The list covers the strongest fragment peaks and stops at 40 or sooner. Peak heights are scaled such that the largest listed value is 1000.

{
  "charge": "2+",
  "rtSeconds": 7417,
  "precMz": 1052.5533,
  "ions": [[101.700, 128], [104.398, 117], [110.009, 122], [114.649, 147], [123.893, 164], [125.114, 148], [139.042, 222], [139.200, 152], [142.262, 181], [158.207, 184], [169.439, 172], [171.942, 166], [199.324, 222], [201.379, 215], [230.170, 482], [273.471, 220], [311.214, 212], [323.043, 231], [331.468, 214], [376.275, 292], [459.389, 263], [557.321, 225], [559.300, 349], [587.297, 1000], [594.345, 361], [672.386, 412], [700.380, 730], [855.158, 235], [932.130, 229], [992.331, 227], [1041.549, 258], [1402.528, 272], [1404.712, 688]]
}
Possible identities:
#1 [TMT6plex]-ENNIPEENLIDMSK[TMT6plex] - 90%
Modified residues: a TMT 6/10/11-plex tag on the N-terminus and a TMT 6/10/11-plex tag on K14
Chemical formula: C84[13C]8H152N20[15N]2O31S
Mass error: -0.2 ppm
Taxon: Felis catus
Measured neutral mass: 2103.092 Da
Assignments: y(1) 376.275, y(3) 594.345, y(10) 1404.712, b(3) 587.297, b(4) 700.380, a(3) 559.300, a(4) 672.386, tag ion 230.170

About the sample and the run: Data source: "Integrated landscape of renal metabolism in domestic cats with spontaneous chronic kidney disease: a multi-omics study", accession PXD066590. The sample was taken from Felis catus. Digestion was done with trypsin. Instrument used: Orbitrap Fusion Lumos.